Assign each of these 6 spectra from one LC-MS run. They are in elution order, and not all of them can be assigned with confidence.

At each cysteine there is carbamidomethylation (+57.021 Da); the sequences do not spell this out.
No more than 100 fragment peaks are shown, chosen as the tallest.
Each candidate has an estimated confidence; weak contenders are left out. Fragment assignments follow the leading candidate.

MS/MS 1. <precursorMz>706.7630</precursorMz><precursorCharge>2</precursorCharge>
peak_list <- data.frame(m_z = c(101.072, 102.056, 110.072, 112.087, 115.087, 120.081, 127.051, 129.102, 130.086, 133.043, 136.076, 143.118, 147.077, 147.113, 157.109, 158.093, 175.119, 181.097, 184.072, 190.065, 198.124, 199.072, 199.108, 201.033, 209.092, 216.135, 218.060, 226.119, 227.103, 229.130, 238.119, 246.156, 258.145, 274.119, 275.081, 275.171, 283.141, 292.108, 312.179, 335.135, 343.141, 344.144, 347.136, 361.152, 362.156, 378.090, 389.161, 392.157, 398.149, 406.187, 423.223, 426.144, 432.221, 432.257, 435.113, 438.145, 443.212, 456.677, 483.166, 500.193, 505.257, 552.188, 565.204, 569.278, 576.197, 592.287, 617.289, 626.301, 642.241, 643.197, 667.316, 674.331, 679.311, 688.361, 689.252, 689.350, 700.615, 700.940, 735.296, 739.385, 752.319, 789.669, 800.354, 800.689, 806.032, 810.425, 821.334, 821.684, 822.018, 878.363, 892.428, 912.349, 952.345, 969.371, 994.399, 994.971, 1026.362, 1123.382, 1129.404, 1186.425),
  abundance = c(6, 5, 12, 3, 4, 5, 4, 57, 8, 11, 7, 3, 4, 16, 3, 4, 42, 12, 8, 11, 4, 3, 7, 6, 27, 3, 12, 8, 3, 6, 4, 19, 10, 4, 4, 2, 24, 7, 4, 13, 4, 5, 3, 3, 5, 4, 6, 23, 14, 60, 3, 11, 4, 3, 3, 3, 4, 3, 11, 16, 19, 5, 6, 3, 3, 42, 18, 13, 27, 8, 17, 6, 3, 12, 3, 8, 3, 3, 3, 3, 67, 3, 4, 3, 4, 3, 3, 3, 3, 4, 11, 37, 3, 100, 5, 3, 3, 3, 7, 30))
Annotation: y1 +R (175.119) | y2 +A (246.156) | y3 +C (406.187) | y4 +V (505.257) | y5 +S (592.287) | y6 +C (752.319) | y7 +C (912.349) | y7^2 (456.677) | y8 +G (969.371) | y9 +C (1129.404) | y9^2 (565.204) | y10 +G (1186.425) | y11^2 +P (642.241) | b2 +EP (227.103) | y1-18 (157.109) | y1-17 (158.093) | y2-17 (229.130) | y3-17 (389.161) | y6-17 (735.296) | y8-17 (952.345) | b2-18 (209.092) | b4-18 (426.144) | b5-18 (483.166) | b6-18 (643.197) | a1 (102.056) | a2 (199.108) | internal GC-28 (190.065) | internal GC (218.060) | internal GCG (275.081) | internal CSV (347.136) | internal CGC (378.090) | internal GCGC (435.113) | immonium R-17 (112.087) | immonium C(cam) (133.043)
Possible identities:
  EPGCGCCSVCAR [0.99]
Modifications: only the fixed ones

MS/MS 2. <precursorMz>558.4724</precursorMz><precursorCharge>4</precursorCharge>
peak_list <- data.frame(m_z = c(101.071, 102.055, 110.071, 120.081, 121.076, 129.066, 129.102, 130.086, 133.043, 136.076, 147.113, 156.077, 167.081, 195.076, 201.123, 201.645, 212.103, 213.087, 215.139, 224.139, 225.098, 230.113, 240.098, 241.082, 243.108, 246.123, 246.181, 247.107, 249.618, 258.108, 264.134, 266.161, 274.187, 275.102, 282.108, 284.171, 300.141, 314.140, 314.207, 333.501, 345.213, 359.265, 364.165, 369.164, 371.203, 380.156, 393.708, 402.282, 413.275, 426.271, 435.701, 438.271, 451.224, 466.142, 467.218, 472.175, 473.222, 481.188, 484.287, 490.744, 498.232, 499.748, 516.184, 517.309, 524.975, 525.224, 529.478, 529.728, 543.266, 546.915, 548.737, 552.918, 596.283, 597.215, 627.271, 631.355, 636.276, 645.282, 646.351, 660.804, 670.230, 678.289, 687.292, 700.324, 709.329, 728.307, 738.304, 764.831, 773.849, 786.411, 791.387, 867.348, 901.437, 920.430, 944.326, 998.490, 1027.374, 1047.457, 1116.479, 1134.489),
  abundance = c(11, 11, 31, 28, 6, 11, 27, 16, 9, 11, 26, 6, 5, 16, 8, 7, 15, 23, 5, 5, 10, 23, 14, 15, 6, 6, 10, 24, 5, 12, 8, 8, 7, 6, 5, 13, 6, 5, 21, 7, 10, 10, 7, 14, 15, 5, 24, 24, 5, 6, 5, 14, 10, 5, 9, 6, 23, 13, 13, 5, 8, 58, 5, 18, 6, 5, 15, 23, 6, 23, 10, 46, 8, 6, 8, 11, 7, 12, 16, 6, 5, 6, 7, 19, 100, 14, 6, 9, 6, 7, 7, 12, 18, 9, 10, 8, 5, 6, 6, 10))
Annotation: no assignments
Possible identities: none found

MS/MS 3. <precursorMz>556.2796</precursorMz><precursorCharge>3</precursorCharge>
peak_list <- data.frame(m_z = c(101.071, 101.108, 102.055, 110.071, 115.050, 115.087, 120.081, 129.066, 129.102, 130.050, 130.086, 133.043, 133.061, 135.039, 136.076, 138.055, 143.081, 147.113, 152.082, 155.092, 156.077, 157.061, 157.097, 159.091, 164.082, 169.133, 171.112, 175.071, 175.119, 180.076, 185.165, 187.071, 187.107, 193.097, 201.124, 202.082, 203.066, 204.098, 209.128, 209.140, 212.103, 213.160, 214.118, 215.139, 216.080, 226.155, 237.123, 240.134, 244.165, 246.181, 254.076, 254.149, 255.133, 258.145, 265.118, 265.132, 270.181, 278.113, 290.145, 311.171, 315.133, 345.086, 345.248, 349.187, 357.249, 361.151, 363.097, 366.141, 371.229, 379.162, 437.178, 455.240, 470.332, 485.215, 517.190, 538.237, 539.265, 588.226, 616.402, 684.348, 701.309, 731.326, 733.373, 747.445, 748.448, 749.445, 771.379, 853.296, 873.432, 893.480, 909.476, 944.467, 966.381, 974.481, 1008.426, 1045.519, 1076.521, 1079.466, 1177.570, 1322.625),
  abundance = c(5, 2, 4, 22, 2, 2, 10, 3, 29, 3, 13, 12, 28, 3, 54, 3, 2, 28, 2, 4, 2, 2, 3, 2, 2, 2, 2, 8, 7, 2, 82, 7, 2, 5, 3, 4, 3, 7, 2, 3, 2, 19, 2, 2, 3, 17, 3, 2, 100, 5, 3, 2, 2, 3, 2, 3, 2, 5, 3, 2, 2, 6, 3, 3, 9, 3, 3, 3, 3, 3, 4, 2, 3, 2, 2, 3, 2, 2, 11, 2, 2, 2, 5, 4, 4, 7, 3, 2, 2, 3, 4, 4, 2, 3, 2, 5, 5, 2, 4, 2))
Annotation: no assignments
Possible identities: unassigned

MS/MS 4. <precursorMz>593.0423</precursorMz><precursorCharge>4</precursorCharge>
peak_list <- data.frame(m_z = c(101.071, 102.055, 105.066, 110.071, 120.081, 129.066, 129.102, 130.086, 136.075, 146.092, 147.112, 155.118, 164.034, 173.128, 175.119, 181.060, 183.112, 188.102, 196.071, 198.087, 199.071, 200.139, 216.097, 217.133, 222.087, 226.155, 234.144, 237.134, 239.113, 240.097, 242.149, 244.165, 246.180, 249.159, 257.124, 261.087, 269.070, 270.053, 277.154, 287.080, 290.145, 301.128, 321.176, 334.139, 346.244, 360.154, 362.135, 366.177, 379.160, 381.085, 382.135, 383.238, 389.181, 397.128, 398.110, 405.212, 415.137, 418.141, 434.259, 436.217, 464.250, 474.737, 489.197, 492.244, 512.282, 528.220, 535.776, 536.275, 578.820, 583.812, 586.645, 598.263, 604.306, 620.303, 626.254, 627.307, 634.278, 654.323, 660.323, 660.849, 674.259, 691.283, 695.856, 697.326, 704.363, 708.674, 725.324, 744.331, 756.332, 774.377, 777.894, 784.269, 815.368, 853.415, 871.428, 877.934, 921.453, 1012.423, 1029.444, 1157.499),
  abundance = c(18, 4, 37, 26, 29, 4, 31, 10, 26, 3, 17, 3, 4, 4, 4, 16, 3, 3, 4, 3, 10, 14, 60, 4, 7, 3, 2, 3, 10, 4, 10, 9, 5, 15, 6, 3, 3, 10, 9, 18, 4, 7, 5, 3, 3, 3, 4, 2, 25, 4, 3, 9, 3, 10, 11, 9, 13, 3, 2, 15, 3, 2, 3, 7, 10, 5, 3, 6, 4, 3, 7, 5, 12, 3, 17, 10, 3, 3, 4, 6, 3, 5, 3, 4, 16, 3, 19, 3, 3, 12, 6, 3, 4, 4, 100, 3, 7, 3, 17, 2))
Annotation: y1 +K (147.112) | y3 +AK (346.244) | y10^2 (604.306) | y11^2 +I (660.849) | y12^2 +S (704.363) | y13^2 +F (777.894) | y15^2 +EA (877.934) | y16^2 +S (921.453) | y17^3 +H (660.323) | b6 (744.331) | b7 +A (815.368) | y1-18 (129.102) | y1-17 (130.086) | y12-17^2 (695.856) | b5-17 (598.263) | a2 (200.139) | immonium E (102.055) | immonium H (110.071) | immonium F (120.081) | immonium Y (136.075)
Possible identities:
  NLYHSEAFSINFRDAEEAKK [0.99]
Modifications: none

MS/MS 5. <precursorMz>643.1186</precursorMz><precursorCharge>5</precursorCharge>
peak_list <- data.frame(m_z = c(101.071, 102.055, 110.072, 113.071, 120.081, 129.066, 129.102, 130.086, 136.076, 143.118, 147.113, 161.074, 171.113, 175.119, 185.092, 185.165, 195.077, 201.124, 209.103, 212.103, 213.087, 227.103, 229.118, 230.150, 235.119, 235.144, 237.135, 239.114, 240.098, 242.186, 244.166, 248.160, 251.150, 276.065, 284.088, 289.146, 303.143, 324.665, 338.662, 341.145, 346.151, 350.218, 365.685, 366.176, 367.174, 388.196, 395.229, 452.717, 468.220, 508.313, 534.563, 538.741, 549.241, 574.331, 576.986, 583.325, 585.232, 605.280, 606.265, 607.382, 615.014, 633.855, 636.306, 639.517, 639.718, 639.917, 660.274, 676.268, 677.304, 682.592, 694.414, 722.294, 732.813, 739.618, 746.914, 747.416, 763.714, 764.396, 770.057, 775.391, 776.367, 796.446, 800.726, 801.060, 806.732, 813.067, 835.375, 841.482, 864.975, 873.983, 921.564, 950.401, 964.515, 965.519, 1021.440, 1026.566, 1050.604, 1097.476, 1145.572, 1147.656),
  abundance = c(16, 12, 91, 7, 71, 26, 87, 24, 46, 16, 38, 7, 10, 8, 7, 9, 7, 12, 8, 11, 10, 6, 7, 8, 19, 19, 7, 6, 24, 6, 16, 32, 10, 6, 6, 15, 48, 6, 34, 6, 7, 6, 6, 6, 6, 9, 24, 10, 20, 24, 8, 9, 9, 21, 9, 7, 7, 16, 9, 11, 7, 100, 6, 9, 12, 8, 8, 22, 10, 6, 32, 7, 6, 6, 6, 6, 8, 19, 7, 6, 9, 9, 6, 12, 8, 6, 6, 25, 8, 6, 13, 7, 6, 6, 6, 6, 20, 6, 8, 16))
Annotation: y1 +K (147.113) | y2 +T (248.160) | y3 +F (395.229) | y4 +L (508.313) | y5 +V (607.382) | y6 +S (694.414) | y7 +F (841.482) | y9 +GQ (1026.566) | y15^2 (873.983) | b2 +(-17.03)-QQ (240.098) | b3 +T (341.145) | b5 +QH (606.265) | b6 +A (677.304) | b7 +V (776.367) | y1-18 (129.102) | y1-17 (130.086) | y2-18 (230.150) | y13-18^2 (746.914) | y14-18^2 (796.446) | y15-18^2 (864.975) | y20-17^2 (1145.572) | b6-17 (660.274) | a2 (212.103) | precursor-18^5 (639.517) | internal IHV (350.218) | internal DIH (366.176) | internal TQH (367.174) | immonium Q (101.071) | immonium E (102.055) | immonium H (110.072) | immonium F (120.081) | precursor-18^5+i (639.718) | precursor-18^5+2i (639.917) | y13-18^2+i (747.416)
Possible identities:
  (-17.03)-QQTQHAVEGDCDIHVLKQDGQFSVLFTK [0.99]
Modifications: cyclisation to pyroglutamate on the N-terminus

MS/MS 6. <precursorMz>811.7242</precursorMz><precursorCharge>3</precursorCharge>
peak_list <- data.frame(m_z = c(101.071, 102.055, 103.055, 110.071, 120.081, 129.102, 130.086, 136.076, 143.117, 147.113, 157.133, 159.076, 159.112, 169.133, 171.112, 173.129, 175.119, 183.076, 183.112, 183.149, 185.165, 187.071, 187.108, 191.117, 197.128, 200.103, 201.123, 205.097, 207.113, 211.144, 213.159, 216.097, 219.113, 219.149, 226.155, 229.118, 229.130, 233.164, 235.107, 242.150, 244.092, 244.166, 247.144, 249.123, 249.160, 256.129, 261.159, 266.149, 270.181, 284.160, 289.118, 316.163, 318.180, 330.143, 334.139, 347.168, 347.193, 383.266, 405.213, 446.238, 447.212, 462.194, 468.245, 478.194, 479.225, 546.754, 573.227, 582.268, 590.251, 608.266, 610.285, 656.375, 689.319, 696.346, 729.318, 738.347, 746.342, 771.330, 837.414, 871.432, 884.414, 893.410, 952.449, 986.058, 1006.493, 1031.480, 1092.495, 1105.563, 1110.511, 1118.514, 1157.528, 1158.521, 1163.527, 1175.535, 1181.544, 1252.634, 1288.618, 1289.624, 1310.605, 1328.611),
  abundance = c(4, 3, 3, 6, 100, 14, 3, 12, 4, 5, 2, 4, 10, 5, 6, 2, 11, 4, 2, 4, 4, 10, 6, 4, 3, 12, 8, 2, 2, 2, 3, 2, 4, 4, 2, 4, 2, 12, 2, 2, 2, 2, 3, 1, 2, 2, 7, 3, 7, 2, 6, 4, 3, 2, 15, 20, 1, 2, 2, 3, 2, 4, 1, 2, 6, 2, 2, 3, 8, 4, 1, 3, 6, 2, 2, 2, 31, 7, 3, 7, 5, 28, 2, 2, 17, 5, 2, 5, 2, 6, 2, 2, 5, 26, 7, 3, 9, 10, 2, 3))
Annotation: y1 +R (175.119) | y3 +GD (347.168) | y4 +D (462.194) | y5 +Q (590.251) | y6 +V (689.319) | y7 +G (746.342) | y8 +F (893.410) | y8^2 (447.212) | y9 +I (1006.493) | y10 +V (1105.563) | y11 +F (1252.634) | b2 +FL (261.159) | b5 +YGE (610.285) | b6 +Q (738.347) | b7 +V (837.414) | b8 +D (952.449) | b10 +GT (1110.511) | b11 +A (1181.544) | b12 +F (1328.611) | y3-17 (330.143) | y5-17 (573.227) | y7-17 (729.318) | b10-18 (1092.495) | b11-18 (1163.527) | b12-18 (1310.605) | a2 (233.164) | internal GT (159.076) | internal VI-28 (185.165) | internal GE (187.071) | internal AF-28 (191.117) | internal FG (205.097) | internal VI (213.159) | internal QD-28 (216.097) | internal AF (219.113) | internal FV-28 (219.149) | internal QD (244.092) | internal FV (247.144) | internal AFV (318.180) | internal YGEQ (478.194) | immonium Q (101.071) | immonium E (102.055) | immonium F (120.081) | immonium Y (136.076)
Possible identities:
  FLYGEQVDGTAFVIFGVQDGDR [0.90]
Modifications: none

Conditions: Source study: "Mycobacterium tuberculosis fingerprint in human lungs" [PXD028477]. The study's record names Homo sapiens and Mycobacterium tuberculosis H37Rv. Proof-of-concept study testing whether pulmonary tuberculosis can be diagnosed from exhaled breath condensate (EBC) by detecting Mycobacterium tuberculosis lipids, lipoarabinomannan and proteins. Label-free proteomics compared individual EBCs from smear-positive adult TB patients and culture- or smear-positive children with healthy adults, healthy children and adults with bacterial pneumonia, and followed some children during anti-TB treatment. Recorded for this sample: material: exhaled breath condensate; extract: total protein, trypsin digest. Cleavage enzyme: trypsin. Mass spectrometer used: Q Exactive HF-X.